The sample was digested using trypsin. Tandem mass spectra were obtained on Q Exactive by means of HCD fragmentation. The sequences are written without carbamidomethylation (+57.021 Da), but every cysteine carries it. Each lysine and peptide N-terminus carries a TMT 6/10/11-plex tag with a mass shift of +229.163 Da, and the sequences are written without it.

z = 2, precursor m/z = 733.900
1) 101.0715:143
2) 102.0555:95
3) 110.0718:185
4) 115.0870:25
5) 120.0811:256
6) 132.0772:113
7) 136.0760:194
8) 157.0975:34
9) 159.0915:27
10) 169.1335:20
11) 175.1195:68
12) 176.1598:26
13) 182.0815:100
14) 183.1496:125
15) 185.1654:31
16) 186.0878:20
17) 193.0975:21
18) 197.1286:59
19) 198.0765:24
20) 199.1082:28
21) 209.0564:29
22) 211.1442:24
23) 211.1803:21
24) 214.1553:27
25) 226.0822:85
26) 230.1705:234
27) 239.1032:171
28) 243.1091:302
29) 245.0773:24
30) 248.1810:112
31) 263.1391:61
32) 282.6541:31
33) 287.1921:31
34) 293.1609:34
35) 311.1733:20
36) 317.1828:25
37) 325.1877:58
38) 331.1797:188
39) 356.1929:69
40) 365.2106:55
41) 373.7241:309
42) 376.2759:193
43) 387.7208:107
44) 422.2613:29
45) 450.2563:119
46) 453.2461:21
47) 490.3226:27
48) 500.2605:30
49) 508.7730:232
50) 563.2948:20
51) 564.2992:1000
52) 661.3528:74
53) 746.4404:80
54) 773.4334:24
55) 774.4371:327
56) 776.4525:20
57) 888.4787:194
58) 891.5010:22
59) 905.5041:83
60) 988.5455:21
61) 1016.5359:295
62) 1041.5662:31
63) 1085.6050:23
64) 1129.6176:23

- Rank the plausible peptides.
  GYNPINQIVGY, probability 99%

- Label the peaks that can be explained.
  182.0815: y1+ +Y
239.1032: y2+ +G
287.1921: b1+ +G
450.2563: b2+ +Y
564.2992: b3+ +N
661.3528: b4+ +P
774.4371: b5+ +I
888.4787: b6+ +N
1016.5359: b7+ +Q
1129.6176: b8+ +I
422.2613: a2+
746.4404: a5+
988.5455: a7+
325.1877: internal-NPI
356.1929: internal-INQ
453.2461: internal-PINQ
101.0715: Imm-Q
136.0760: Imm-Y
230.1705: tag ion

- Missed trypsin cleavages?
  The peptide contains none.